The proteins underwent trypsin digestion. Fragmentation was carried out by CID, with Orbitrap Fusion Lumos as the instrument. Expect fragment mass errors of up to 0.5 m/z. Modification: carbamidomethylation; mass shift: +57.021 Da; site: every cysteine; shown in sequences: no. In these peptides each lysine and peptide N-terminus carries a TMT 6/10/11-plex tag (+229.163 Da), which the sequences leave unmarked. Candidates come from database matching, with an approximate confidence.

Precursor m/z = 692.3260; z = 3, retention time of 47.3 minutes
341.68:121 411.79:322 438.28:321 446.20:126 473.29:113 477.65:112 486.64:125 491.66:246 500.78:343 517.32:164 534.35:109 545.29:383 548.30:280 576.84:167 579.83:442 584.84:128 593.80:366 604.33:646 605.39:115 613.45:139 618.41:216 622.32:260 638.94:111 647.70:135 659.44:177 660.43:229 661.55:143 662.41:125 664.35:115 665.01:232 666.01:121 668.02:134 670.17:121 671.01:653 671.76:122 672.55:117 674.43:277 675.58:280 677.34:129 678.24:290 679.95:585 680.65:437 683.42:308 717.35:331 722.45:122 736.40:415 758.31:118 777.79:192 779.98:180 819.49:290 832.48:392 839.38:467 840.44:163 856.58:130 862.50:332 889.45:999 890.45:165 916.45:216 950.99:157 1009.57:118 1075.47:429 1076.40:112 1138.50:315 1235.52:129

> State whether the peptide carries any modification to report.
Yes, it is modified: oxidation on M4.

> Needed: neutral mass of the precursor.
It comes to 2073.956 Da, via (m/z − 1.00728) × 3.

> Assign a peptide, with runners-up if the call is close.
HAPM(+15.99)GTCWGDISENVR
Conf.: 0.99

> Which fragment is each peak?
y8 (889.45); b10-H2O++ (671.01); y5 (604.33); b10++ (679.95); y9 (1075.47); b11++ (736.40); y7 (832.48); b8++ (593.80); b7++ (500.78); y6 (717.35); b2 (438.28); y14++ (819.49); b9++ (622.32); y10++ (618.41); b12++ (779.98); y8 isotope (890.45); y4 (517.32); b15++ (950.99); b9-H2O++ (613.45); y10 (1235.52); b8-H2O++ (584.84); b4++ (341.68); y5 isotope (605.39); b4-H2O (664.35); y9 isotope (1076.40)

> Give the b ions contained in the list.
b2, b4, b7, b8, b9, b10, b11, b12 and b15.